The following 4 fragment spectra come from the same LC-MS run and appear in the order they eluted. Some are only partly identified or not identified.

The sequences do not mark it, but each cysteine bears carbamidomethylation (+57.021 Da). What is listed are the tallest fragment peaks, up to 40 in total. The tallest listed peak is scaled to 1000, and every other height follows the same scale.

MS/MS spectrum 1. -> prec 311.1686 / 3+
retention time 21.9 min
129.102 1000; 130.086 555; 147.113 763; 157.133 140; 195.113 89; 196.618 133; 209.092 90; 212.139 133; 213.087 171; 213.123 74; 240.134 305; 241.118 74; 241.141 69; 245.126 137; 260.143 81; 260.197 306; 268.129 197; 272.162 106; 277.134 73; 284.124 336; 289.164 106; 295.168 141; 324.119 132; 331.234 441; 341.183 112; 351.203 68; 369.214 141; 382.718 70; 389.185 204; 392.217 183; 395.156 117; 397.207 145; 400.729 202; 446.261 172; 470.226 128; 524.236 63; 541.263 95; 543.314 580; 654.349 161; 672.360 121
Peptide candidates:
  MKEPDAIK	0.99
Matched peaks: {"y1-H2O": 129.102, "y1": 147.113, "y5": 543.314, "y1-NH3": 130.086, "y3": 331.234, "int PDA": 284.124, "y2": 260.197, "b3": 389.185, "y7++": 400.729, "y7-NH3++": 392.217, "y4": 446.261, "int PD": 213.087, "y6-H2O": 654.349, "int PDAI": 397.207, "int KEPD": 470.226, "y6": 672.360, "y5++": 272.162, "b2": 260.143}

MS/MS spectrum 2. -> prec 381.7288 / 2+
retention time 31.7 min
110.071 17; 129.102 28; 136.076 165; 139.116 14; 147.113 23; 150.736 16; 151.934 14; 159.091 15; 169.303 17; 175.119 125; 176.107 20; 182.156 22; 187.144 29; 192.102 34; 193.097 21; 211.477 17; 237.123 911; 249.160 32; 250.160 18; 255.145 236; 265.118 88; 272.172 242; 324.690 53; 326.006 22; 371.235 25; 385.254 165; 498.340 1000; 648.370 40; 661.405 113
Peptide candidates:
  TYIIPR	0.65
  TYLIPR	0.30
Matched peaks for the leading candidate: {"y4": 498.340, "a2": 237.123, "y2": 272.172, "y2-NH3": 255.145, "immonium Y": 136.076, "y3": 385.254, "y1": 175.119, "y5": 661.405, "b2": 265.118}

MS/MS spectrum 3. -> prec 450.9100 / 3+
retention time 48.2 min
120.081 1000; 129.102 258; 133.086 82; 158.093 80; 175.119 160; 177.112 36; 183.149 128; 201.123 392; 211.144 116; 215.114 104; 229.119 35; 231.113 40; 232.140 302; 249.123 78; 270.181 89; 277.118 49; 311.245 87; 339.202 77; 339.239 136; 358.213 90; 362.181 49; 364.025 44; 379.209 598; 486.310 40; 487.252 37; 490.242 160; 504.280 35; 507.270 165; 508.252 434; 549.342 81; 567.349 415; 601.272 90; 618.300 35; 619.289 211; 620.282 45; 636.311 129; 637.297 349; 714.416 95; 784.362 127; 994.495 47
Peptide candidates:
  DLKPIFEQ[Deamidated]FGR	0.40
  DLKPLFEQ[Deamidated]FGR	0.40
  DLKPIFEQFGR with an M+1 precursor	0.05
Matched peaks for the leading candidate: {"immonium F": 120.081, "y3": 379.209, "y4": 508.252, "b5": 567.349, "a2": 201.123, "y5": 637.297, "y2": 232.140, "y5-H2O": 619.289, "y4-H2O": 490.242, "y1": 175.119, "int LKP": 339.239, "int PI-CO": 183.149, "y6": 784.362, "int PI": 211.144, "y2-NH3": 215.114, "b6": 714.416, "int PIF": 358.213, "b5-H2O": 549.342, "y1-NH3": 158.093, "int FE-CO": 249.123, "b3-H2O": 339.202, "int FE": 277.118, "y3-NH3": 362.181, "y8": 994.495, "int KPIF": 486.310, "int PIFE": 487.252, "b2": 229.119}

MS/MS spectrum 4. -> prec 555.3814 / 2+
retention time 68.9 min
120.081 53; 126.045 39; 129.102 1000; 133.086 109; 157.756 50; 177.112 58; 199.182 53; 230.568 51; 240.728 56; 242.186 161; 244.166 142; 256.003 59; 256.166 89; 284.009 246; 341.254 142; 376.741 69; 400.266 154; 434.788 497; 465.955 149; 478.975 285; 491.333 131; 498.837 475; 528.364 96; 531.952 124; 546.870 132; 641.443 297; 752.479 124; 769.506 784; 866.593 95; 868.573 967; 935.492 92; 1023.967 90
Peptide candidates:
  LKVQLKRPK	0.99
Matched peaks: {"y1-H2O": 129.102, "y7": 868.573, "y6": 769.506, "y7++": 434.788, "y8++": 498.837, "y5": 641.443, "b2": 242.186, "y3": 400.266, "b3": 341.254, "y2": 244.166, "p-NH3++": 546.870, "y6-NH3": 752.479, "y4": 528.364, "b7": 866.593, "y6-NH3++": 376.741}

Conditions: Source organism: Homo sapiens. Digestion: trypsin. Fragmentation was done with HCD.